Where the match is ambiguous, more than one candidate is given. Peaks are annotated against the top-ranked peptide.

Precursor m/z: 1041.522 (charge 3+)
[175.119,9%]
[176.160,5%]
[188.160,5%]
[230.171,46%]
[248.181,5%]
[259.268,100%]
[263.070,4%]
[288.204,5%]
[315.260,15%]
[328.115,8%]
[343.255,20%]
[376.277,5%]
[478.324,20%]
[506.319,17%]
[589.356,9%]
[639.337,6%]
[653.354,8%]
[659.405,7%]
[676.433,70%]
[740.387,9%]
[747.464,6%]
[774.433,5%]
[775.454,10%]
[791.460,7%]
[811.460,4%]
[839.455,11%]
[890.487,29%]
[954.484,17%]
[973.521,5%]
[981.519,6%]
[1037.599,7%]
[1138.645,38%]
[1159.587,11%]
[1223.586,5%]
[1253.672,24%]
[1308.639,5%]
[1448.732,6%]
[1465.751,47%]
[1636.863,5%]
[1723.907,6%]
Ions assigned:
ion	m/z
y1	175.119
y4	676.433
y5	791.460
y7	1037.599
y8	1138.645
y9	1253.672
y11	1465.751
b1	343.255
b2	506.319
b3	653.354
b4	740.387
b5	839.455
b6	954.484
y4-NH3	659.405
y5-NH3	774.433
y11-NH3	1448.732
b3-CH4SO	589.356
b5-CH4SO	775.454
b6-CH4SO	890.487
b9-CH4SO	1223.586
a1	315.260
a2	478.324
a5	811.460
int(DM(+15.99))	263.070
int(PDD)	328.115
whole tag	230.171
Rank 1: (+229.16)-LYM(+15.99)SVDM(+15.99)EGISGLPDDTFVDSGK(+229.16)R
Posterior probability: 99%
Lower-ranked matches: nothing close
PTMs: a TMT 6/10/11-plex tag on the N-terminus, oxidation on M3, oxidation on M7 and a TMT 6/10/11-plex tag on K23
Molecular formula: C129[13C]8H218N30[15N]2O46S2
Explained intensity: 72%
Bonds covered: 13 of 23
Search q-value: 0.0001
From protein: D-aminopeptidase (dppA, P26902)
Organism: Bacillus subtilis

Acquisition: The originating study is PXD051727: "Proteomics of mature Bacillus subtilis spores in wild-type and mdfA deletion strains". The sample comes from Bacillus subtilis PY79. The sample: strain: PY79; material: mature spores; extract: high pH reversed-phase peptide fraction; fraction: 4. Proteolysis was carried out with trypsin. The mass spectrometer used for acquisition was Orbitrap Fusion.